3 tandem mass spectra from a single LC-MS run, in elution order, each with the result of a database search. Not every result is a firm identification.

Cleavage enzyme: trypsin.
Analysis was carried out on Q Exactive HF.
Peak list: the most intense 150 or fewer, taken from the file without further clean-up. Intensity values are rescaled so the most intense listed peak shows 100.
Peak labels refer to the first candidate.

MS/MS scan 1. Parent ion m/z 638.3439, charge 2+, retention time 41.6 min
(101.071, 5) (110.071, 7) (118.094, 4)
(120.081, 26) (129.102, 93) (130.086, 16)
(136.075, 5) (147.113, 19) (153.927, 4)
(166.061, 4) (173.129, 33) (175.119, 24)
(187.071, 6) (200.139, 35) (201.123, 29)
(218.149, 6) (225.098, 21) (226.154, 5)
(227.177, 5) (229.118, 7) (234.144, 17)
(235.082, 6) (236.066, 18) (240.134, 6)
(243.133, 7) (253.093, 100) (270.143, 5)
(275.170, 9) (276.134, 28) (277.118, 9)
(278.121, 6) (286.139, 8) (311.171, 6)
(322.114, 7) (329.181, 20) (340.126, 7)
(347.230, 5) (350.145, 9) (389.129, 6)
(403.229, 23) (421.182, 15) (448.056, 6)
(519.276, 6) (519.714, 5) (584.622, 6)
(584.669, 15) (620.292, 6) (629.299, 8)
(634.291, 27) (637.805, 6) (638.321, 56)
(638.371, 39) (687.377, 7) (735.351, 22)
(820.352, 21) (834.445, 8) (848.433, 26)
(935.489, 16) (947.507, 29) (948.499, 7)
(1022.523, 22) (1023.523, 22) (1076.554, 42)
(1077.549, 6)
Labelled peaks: 129.102 y(1)-18 | 130.086 y(1)-17 | 147.113 y(1) | 200.139 b(2) | 234.144 y(2) | 286.139 internal GDI | 311.171 b(3)-18 | 329.181 b(3) | 347.230 y(3) | 389.129 internal TN(+0.98)GD | 519.276 y(5) | 735.351 y(7) | 848.433 y(8) | 947.507 y(9) | 1076.554 y(10) | 1077.549 y(10) 13C
Best candidate: AKEVLTN(+0.98)GDISK
Match confidence: high, 95%

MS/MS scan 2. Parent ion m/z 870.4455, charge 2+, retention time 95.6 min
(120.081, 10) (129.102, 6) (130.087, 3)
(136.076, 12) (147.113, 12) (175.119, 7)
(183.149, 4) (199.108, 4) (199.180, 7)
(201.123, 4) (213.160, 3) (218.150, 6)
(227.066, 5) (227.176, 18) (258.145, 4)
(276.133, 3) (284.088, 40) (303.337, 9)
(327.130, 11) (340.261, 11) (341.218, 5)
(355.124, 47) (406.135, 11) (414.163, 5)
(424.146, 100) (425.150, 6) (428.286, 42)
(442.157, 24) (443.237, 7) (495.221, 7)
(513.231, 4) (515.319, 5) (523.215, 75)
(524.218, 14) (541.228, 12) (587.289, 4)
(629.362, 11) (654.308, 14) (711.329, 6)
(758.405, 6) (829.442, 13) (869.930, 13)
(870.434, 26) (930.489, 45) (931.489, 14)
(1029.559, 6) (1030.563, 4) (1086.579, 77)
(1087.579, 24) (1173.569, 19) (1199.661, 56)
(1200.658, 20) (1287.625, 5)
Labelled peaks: 129.102 y(1)-18 | 130.087 y(1)-17 | 147.113 y(1) | 201.123 y(2)-17 | 213.160 internal VL | 218.150 y(2) | 227.066 b(2) | 258.145 internal ASV | 284.088 b(3) | 327.130 a(4) | 355.124 b(4) | 414.163 a(5) | 424.146 b(5)-18 | 425.150 b(5)-18 13C | 428.286 y(4) | 442.157 b(5) | 513.231 a(6) | 515.319 y(5) | 523.215 b(6)-18 | 524.218 b(6)-18 13C | 541.228 b(6) | 629.362 y(6) | 654.308 b(7) | 711.329 b(8) | 758.405 y(7) | 829.442 y(8) | 930.489 y(9) | 931.489 y(9) 13C | 1029.559 y(10) | 1030.563 y(10) 13C | 1086.579 y(11) | 1087.579 y(11) 13C | 1199.661 y(12) | 1200.658 y(12) 13C
Best candidate: EN(-17.03)GASVLGVTAENSPLAK
Match confidence: moderate, 70%

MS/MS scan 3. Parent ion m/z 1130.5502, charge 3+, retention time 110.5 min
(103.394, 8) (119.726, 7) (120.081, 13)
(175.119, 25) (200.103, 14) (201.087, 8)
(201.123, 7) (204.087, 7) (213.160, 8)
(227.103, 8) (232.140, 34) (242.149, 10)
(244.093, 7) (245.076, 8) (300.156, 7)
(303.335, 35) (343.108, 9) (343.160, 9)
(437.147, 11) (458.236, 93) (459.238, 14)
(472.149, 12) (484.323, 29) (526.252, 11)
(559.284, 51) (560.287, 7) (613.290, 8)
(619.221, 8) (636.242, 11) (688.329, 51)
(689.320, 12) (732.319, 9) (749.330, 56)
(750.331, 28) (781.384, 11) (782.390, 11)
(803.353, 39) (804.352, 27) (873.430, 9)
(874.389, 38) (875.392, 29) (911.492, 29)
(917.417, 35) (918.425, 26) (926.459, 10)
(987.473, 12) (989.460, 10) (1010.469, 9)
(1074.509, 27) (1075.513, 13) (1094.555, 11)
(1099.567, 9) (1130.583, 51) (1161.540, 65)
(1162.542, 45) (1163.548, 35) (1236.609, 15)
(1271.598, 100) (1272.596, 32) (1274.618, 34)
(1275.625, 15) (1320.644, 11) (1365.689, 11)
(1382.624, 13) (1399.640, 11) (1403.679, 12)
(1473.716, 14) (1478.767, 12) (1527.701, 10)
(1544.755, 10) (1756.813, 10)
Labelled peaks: 120.081 F immonium | 175.119 y(1) | 200.103 b(2) | 201.087 internal AE | 201.123 internal LS | 227.103 internal PE | 232.140 y(2) | 242.149 internal QL | 245.076 internal DE | 300.156 internal LAD | 343.108 b(3)-17 | 343.160 internal PGTS | 437.147 internal C(+57.02)EF | 458.236 y(4) | 459.238 y(4) 13C | 472.149 b(4)-17 | 559.284 y(5) | 560.287 y(5) 13C | 619.221 b(5)-17 | 636.242 b(5) | 688.329 y(6) | 749.330 b(6) | 750.331 b(6) 13C | 803.353 y(7) | 804.352 y(7) 13C | 874.389 y(8) | 875.392 y(8) 13C | 917.417 b(8) | 918.425 b(8) 13C | 987.473 y(9) | 1074.509 y(10) | 1075.513 y(10) 13C | 1161.540 y(11) | 1162.542 y(11) 13C | 1163.548 y(11) 13C2 | 1274.618 y(12) | 1275.625 y(12) 13C | 1473.716 y(14) | 1544.755 y(15)
Best candidate: QAC(+57.02)EFLPAPGTSAAQLAEAAQLSSLADETPEGR with an M+3 precursor
Match confidence: very high, 99%